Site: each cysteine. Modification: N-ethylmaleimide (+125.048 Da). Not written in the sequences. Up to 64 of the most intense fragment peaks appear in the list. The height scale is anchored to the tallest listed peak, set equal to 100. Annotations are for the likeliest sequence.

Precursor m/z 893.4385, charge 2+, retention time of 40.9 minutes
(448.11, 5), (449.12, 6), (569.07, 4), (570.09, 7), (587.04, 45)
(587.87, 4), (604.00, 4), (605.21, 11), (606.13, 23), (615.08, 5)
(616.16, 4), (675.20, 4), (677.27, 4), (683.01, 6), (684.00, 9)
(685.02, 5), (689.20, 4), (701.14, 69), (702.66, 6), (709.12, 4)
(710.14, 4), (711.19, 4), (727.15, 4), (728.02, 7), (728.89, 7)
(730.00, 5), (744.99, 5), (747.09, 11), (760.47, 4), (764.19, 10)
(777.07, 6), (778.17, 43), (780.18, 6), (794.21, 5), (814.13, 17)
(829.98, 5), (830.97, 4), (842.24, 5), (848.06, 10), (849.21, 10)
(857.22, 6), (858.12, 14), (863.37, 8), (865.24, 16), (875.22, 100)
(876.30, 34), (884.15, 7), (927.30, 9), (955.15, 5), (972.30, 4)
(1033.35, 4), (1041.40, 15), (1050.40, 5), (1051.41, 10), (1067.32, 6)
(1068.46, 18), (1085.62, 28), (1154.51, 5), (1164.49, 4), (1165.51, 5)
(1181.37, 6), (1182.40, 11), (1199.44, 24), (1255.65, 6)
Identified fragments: 587.04 [y5], 701.14 [y6], 814.13 [y7], 927.30 [y8], 1041.40 [y9], 1154.51 [y10], 972.30 [b9], 1199.44 [b11], 569.07 [y5-H2O], 570.09 [y5-NH3], 615.08 [b6-NH3], 727.15 [b7-H2O], 842.24 [b8-NH3], 1067.32 [b10-H2O], 1068.46 [b10-NH3], 1181.37 [b11-H2O], 1182.40 [b11-NH3], 587.87 [y5 isotope]
Peptide: TNNNSTLNLINPNNDK (confidence 99%)
Modified residues: none; Calculated mass: 1784.8653 Da; Mass error: -1.6 ppm; Explained intensity: 34%; Backbone bonds with an ion: 6 of 15; Observed mass: 1784.862 Da; Stretches of unproven order: T1-T6, P12-K16

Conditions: Proteins were cut into peptides with trypsin. The peptide ions were fragmented by CID; the mass spectrometer was Orbitrap Fusion Lumos. Fragment tolerance: 0.5 m/z.